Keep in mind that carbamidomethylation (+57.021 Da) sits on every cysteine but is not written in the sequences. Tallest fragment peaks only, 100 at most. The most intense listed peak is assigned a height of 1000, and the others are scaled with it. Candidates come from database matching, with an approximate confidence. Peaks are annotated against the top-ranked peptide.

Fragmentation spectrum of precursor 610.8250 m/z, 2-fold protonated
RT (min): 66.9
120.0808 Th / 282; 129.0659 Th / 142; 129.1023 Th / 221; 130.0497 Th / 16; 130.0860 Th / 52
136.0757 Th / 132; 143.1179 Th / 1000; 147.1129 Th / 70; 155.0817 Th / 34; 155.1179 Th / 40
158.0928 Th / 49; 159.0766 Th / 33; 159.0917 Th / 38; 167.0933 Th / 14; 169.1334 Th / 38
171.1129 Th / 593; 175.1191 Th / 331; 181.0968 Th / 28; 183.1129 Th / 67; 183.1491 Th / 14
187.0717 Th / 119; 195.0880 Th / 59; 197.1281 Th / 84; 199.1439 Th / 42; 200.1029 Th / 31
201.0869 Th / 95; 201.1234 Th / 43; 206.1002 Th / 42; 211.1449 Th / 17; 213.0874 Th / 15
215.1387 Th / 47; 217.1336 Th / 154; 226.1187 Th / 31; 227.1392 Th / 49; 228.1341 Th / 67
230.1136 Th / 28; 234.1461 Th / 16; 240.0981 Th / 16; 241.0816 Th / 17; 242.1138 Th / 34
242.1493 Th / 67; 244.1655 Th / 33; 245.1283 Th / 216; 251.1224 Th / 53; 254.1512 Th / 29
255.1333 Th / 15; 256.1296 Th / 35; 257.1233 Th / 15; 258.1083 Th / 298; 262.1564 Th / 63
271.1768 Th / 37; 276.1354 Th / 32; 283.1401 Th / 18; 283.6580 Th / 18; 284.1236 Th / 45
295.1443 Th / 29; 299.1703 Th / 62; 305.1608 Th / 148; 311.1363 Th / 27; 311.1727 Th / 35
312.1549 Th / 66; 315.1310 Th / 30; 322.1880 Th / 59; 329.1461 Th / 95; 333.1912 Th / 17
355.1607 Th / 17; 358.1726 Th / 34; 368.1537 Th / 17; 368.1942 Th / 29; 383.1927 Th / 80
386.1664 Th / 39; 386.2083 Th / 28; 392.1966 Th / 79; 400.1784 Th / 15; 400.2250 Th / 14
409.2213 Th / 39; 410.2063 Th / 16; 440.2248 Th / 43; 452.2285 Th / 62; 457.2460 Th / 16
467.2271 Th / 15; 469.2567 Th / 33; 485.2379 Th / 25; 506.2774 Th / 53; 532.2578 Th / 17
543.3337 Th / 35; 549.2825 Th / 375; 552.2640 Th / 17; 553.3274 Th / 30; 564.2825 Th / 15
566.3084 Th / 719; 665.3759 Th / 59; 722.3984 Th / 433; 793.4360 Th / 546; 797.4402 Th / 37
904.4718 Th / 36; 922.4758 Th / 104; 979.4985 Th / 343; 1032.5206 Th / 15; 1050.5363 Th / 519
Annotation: 175.1191 [y1+], 322.1880 [y2+], 469.2567 [y3+], 566.3084 [y4+], 665.3759 [y5+], 722.3984 [y6+], 793.4360 [y7+], 922.4758 [y8+], 979.4985 [y9+], 1050.5363 [y10+], 171.1129 [b2+], 242.1493 [b3+], 299.1703 [b4+], 158.0928 [y1-NH3+], 305.1608 [y2-NH3+], 452.2285 [y3-NH3+], 549.2825 [y4-NH3+], 904.4718 [y8-H2O+], 1032.5206 [y10-H2O+], 410.2063 [b5-H2O+], 143.1179 [a2+], 271.1768 [a4+], 129.0659 [int. AG], 159.0766 [int. GE-CO], 169.1334 [int. VP-CO], 187.0717 [int. GE], 197.1281 [int. VP], 201.0869 [int. EA], 217.1336 [int. PF-CO], 228.1341 [int. VAG], 240.0981 [int. AGE-H2O], 245.1283 [int. PF], 254.1512 [int. GVP], 258.1083 [int. AGE], 295.1443 [int. FF], 315.1310 [int. GEAG], 329.1461 [int. AGEA], 392.1966 [int. PFF], 120.0808 [Imm-F]
Plausible peptides:
- AVAGEAGVPFFR (almost certain, 99%)
PTMs: none
Chemical formula: C57H85N15O15
Theoretical neutral mass: 1219.6350 Da
Precursor mass error: +0.4 ppm
Share of listed intensity explained: 76%
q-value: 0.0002
Precursor neutral mass: 1219.635 Da
Stretches of unproven order: A1-V2

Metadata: Taxon: Treponema denticola ATCC 35405. Recorded for this sample: strain: ATCC 35405. Proteolytic enzyme: trypsin. These spectra were measured on Q Exactive.